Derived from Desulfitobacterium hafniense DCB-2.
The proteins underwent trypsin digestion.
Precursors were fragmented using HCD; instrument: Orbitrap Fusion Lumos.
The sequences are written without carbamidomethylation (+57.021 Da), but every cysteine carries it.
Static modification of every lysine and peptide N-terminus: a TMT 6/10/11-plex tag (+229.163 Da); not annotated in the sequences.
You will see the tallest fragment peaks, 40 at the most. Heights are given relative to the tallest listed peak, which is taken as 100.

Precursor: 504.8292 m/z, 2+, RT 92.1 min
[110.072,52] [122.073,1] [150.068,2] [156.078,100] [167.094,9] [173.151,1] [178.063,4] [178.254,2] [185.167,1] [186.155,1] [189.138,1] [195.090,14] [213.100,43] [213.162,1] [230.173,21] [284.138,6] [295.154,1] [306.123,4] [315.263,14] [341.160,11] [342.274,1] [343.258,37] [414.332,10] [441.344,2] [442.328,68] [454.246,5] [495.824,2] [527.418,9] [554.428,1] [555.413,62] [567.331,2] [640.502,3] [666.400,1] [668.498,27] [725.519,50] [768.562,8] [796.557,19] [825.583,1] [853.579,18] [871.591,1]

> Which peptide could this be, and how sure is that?
LVILGAGH 99%

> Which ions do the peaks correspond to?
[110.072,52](imm. H) [122.073,1](?) [150.068,2](?) [156.078,100](y(1)) [167.094,9](?) [173.151,1](?) [178.063,4](?) [178.254,2](?) [185.167,1](int VI-CO) [186.155,1](?) [189.138,1](?) [195.090,14](y(2)-H2O) [213.100,43](y(2)) [213.162,1](int VI) [230.173,21](cleaved tag) [284.138,6](y(3)) [295.154,1](?) [306.123,4](?) [315.263,14](a(1)) [341.160,11](y(4)) [342.274,1](?) [343.258,37](b(1)) [414.332,10](a(2)) [441.344,2](?) [442.328,68](b(2)) [454.246,5](y(5)) [495.824,2](prec-H2O++) [527.418,9](a(3)) [554.428,1](?) [555.413,62](b(3)) [567.331,2](y(6)) [640.502,3](a(4)) [666.400,1](y(7)) [668.498,27](b(4)) [725.519,50](b(5)) [768.562,8](a(6)) [796.557,19](b(6)) [825.583,1](a(7)) [853.579,18](b(7)) [871.591,1](?)

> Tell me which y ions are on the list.
y1, y2, y3, y4, y5, y6 and y7.

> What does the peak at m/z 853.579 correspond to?
For m/z 853.579, the assignment is b(7): the first 7 residues (LVILGAG), charge 1+.

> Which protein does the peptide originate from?
Xanthine dehydrogenase (Dhaf_3138, B8G0A0), residues 212 to 219.

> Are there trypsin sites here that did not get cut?
Count: 0.